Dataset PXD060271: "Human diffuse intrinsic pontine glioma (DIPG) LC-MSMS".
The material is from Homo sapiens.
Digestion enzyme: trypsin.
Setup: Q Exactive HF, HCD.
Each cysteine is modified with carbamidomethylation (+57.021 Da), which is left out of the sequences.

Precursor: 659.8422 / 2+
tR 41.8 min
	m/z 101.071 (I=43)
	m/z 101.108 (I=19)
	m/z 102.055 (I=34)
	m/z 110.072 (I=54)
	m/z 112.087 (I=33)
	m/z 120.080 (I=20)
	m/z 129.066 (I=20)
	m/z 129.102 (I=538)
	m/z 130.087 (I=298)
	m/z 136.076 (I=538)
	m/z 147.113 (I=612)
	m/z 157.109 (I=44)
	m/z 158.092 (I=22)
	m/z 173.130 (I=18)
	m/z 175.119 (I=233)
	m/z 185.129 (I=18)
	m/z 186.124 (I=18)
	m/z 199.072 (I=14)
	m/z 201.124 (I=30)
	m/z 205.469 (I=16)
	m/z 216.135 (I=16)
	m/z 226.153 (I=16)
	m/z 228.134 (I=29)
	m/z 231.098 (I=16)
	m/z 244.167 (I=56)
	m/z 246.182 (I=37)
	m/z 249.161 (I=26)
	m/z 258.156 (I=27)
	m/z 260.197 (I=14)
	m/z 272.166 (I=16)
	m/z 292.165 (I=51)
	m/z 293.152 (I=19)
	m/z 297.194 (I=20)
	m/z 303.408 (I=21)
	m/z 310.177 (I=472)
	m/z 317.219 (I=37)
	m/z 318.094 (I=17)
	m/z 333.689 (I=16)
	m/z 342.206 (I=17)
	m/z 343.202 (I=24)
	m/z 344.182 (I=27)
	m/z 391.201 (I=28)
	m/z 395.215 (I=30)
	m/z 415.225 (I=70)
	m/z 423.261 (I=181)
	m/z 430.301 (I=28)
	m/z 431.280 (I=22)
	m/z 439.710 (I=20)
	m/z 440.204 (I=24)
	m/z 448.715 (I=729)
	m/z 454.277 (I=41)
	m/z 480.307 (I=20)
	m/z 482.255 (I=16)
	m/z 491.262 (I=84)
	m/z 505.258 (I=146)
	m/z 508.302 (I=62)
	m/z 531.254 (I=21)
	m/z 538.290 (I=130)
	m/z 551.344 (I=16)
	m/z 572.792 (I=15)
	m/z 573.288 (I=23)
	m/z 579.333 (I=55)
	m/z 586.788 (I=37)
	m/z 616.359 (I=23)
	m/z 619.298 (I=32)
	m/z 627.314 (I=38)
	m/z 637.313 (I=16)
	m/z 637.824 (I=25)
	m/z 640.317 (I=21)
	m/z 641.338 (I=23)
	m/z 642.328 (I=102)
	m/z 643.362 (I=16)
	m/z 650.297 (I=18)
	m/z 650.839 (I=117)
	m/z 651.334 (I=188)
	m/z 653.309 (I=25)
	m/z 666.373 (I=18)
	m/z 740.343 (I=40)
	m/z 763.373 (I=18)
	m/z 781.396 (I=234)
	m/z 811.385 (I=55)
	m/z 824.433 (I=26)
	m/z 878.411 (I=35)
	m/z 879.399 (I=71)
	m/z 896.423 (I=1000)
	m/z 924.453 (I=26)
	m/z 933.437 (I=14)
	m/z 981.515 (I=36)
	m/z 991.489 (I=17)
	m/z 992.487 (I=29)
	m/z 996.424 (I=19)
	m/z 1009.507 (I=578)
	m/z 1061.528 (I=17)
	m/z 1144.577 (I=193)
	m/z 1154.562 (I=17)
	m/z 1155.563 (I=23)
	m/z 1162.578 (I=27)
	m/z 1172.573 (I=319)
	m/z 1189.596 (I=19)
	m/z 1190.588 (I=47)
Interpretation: RTHLASDDLYK
Certainty: secure
Elemental formula: C57H91N17O19; Calculated monoisotopic mass: 1317.6677 Da; Protein match: Ribosome production factor 2 homolog (RPF2, Q9H7B2); Location: 227-237; Protein's organism: Homo sapiens
Peaks accounted for:
y(1) 147.113
y(2) 310.177
y(3) 423.261
y(4) 538.290
y(5) 653.309
y(6) 740.343
y(7) 811.385
y(9) 1061.528
y(10) 1162.578
b(2) 258.156
b(3) 395.215
b(4) 508.302
b(5) 579.333
b(6) 666.373
b(6)^2+ 333.689
b(7) 781.396
b(7)^2+ 391.201
b(8) 896.423
b(8)^2+ 448.715
b(9) 1009.507
b(9)^2+ 505.258
b(10) 1172.573
b(10)^2+ 586.788
y(1)-18 129.102
y(1)-17 130.087
y(2)-18 292.165
y(2)-17 293.152
b(8)-18 878.411
b(8)-17 879.399
b(8)-18^2+ 439.710
b(8)-17^2+ 440.204
b(9)-18 991.489
b(9)-17 992.487
b(10)-18 1154.562
a(4) 480.307
a(5) 551.344
a(9) 981.515
a(10) 1144.577
prec-18^2+ 650.839
prec-17^2+ 651.334
internal LA 185.129
internal SDD 318.094
immonium K 101.108
immonium H 110.072
immonium R-17 112.087
immonium Y 136.076
b(10)-18 M+1 1155.563